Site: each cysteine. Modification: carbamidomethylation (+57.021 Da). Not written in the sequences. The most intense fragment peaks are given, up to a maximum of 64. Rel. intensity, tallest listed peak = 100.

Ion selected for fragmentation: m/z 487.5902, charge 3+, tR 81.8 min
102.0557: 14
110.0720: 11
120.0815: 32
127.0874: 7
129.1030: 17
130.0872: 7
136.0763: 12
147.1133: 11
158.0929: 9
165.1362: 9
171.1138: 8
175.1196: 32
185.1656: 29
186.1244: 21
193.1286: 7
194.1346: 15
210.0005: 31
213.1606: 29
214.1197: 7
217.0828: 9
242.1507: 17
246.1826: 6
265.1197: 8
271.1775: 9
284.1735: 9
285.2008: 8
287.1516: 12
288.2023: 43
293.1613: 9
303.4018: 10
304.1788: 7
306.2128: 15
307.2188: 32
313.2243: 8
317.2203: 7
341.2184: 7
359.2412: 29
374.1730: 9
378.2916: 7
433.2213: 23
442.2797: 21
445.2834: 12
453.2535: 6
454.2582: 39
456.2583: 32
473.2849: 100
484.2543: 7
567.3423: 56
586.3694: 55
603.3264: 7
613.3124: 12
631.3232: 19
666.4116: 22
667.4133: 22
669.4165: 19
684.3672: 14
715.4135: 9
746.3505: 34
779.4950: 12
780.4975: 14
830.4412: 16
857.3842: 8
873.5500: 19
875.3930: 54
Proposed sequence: FREPTN(+0.98)EINALR (very strong)
Modifications: deamidation on N6
Calculated mass: 1459.7419 Da
Precursor error: +4.7 ppm
Matched intensity: 48%
Protein: Cytochrome c oxidase subunit 4 (COX4, Q9VIQ8)
Protein positions: 65-76
Protein's organism: Drosophila melanogaster
Observed mass: 1459.749 Da
Residues whose order the peaks leave open: F1-R2, P4-T5
Ion assignments: 473.2849 y(4) | 586.3694 y(5) | 875.3930 b(7) | 288.2023 y(2) | 746.3505 b(6) | 456.2583 y(4)-NH3 | 120.0815 immonium F | 175.1196 y(1) | 359.2412 y(3) | 433.2213 b(3) | 631.3232 b(5) | 830.4412 y(7) | 102.0557 immonium E | 613.3124 b(5)-H2O | 287.1516 b(2)-NH3 | 158.0929 y(1)-NH3 | 715.4135 y(6) | 271.1775 y(2)-NH3 | 217.0828 internal TN(+0.98) | 857.3842 b(7)-H2O | 484.2543 internal REPT | 603.3264 a(5) | 304.1788 b(2)

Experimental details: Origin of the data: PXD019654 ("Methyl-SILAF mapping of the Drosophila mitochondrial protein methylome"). Sample origin: Drosophila melanogaster. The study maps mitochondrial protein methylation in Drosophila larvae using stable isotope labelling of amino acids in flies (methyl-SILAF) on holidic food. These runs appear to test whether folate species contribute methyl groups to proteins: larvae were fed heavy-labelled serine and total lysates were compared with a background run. Peptides were produced with trypsin as the protease. Spectra were acquired by HCD fragmentation.